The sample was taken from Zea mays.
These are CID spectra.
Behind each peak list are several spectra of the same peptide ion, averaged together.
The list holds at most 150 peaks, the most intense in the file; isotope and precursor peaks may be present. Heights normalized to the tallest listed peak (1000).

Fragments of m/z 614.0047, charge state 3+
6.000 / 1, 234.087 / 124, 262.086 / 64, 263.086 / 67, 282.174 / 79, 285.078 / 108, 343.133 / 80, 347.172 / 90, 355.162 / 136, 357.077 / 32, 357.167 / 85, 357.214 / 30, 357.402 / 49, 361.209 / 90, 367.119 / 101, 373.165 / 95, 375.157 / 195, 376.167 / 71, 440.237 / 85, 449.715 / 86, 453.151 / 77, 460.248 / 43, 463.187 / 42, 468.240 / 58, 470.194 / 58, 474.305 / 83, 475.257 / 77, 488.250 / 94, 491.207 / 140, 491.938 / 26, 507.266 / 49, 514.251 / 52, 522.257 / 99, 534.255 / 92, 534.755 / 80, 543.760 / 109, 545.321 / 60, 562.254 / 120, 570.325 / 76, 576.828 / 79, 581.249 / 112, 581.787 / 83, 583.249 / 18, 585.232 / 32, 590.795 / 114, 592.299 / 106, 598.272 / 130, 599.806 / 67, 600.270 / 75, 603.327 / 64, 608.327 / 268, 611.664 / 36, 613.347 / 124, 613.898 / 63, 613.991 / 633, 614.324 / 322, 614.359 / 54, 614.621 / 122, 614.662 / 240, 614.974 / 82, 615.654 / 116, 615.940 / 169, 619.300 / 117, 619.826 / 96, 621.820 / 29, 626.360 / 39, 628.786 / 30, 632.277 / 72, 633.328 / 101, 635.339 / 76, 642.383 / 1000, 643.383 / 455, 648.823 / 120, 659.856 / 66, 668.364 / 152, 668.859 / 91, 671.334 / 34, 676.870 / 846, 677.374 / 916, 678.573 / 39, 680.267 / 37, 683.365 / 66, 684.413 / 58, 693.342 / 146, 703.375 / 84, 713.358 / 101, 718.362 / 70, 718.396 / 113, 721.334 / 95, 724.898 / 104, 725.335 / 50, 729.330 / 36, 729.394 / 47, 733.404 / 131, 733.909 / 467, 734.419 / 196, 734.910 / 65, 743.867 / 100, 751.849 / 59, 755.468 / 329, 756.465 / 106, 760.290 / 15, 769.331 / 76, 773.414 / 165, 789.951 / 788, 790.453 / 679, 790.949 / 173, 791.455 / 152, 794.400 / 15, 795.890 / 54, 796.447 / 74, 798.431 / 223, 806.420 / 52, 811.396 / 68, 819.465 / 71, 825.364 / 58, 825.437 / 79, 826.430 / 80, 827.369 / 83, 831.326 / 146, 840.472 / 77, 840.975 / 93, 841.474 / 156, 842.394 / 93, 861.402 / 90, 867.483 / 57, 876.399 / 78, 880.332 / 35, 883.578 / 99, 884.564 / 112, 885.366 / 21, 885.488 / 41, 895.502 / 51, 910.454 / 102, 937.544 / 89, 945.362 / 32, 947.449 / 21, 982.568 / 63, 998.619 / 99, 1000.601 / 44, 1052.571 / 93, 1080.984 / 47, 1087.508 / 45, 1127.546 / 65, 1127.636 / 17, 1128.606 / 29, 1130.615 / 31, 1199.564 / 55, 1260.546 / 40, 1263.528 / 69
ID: C(cam)TILPQEDKIPAVISR
Certainty: 0.99
Could also be: none close
Mods: carbamidomethylation on C1; Bonds covered: 13 of 15; Stretches of unproven order: P5-Q6, S15-R16
Annotated peaks: 234.087 is a2 | 262.086 is b2 | 282.174 is IPA internal | 347.172 is a3 | 355.162 is PQE internal | 357.167 is b3-H2O | 357.214 is y3-H2O | 373.165 is EDK internal | 375.157 is b3 | 376.167 is b3 isotope | 460.248 is a4 | 468.240 is LPQE internal | 474.305 is y4 | 488.250 is b4 | 534.255 is b9-H2O²⁺ | 534.755 is b9-H2O²⁺ isotope | 545.321 is y5 | 590.795 is b10-H2O²⁺ | 598.272 is PQEDK internal | 599.806 is b10²⁺ | 608.327 is precursor-NH3³⁺ | 613.991 is precursor³⁺ | 614.324 is precursor³⁺ isotope | 614.662 is precursor³⁺ 2nd isotope | 619.826 is y11-NH3²⁺ | 642.383 is y6 | 643.383 is y6 isotope | 668.364 is y12-NH3²⁺ | 668.859 is y12-NH3²⁺ isotope | 676.870 is y12²⁺ | 677.374 is y12²⁺ isotope | 713.358 is b6 | 724.898 is b13-NH3²⁺ | 733.404 is b13²⁺ | 755.468 is y7 | 756.465 is y7 isotope | 789.951 is b14²⁺ | 790.453 is b14²⁺ isotope | 790.949 is b14²⁺ 2nd isotope | 791.455 is b14²⁺ 3rd isotope | 825.364 is b7-NH3 | 840.472 is y15²⁺ | 840.975 is y15²⁺ isotope | 841.474 is y15²⁺ 2nd isotope | 842.394 is b7 | 883.578 is y8 | 998.619 is y9 | 1127.636 is y10